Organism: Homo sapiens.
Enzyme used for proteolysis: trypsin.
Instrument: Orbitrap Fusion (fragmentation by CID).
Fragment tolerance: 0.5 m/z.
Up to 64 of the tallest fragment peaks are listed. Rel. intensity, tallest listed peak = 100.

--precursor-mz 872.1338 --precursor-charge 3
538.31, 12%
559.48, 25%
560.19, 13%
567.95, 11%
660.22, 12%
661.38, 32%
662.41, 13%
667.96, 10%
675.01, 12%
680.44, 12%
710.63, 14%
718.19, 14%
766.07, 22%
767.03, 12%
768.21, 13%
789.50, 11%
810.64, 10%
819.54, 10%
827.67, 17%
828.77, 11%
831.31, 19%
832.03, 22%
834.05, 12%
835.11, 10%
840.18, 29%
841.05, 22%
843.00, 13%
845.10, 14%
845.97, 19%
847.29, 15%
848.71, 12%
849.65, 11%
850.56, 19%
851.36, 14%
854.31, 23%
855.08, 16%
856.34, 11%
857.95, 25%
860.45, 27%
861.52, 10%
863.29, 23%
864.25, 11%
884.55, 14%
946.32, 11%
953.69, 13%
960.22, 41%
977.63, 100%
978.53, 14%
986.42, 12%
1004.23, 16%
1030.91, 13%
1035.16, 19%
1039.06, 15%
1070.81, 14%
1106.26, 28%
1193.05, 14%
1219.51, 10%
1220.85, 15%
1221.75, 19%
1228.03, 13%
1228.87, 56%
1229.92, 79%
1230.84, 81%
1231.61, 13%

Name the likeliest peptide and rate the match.
[+304.2071]-VAADGESREESLIQESASK[+304.2071] 99%

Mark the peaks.
538.31 y2
661.38 b4
662.41 b4 13C
675.01 b10++
884.55 y13++
953.69 y6
960.22 b15++
977.63 y15++
1035.16 y16++
1039.06 b17++
1070.81 y17++
1106.26 y18++
1219.51 b9

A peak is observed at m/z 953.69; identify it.
m/z 953.69 corresponds to y6, i.e. the last 6 residues (QESASK), charge 1+.